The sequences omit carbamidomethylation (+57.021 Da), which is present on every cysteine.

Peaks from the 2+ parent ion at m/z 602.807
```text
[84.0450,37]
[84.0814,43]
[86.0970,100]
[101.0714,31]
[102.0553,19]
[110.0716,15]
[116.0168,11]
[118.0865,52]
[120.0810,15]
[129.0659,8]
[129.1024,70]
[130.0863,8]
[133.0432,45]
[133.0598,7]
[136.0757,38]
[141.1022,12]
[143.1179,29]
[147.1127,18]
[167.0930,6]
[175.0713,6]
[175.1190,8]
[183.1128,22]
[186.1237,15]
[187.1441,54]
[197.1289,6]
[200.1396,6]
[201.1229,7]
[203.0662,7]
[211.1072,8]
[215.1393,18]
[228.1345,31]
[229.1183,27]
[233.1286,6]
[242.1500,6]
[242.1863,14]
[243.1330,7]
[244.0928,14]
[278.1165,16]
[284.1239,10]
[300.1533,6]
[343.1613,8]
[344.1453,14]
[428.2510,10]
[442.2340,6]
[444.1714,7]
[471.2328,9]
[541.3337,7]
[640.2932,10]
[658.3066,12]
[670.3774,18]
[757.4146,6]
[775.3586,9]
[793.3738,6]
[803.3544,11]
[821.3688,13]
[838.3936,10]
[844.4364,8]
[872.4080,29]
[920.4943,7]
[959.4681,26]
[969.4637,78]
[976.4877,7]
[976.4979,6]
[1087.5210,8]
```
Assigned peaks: E-H2O immonium at 84.0450 | K-NH3 immonium at 84.0814 | L/I immonium at 86.0970 | Q immonium at 101.0714 | E immonium at 102.0553 | y1+ at 118.0865 | y2-H2O+ at 228.1345 | y2-NH3+ at 229.1183 | b2+ at 242.1863 | internal GEL at 300.1533 | y3-H2O+ at 343.1613 | y3-NH3+ at 344.1453 | b4+ at 428.2510 | b9-H2O++ at 471.2328 | b5+ at 541.3337 | b6+ at 670.3774 | b7+ at 757.4146 | b8+ at 844.4364 | b9+ at 959.4681 | b10+ at 1087.5210
Proposed peptides:
#1 LKGELESSDQV [almost certain, 99%]
PTMs: none
Share of listed intensity explained: 40%
Cleavages seen: 8 of 10
Source protein: Ribosome-binding protein 1 (Rrbp1, Q99PL5)
Peptide ends: one end was not made by the enzyme
Order not shown by the fragments: L1-K2, G3-E4

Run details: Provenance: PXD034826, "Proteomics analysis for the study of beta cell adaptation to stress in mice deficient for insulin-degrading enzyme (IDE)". Species sampled: Mus musculus. Recorded for this sample: strain: NOD; material: pancreatic islets. The peptides result from digestion with trypsin. Measured on timsTOF. Processing: isotope clusters collapsed and converted to charge 1; other peaks left as measured.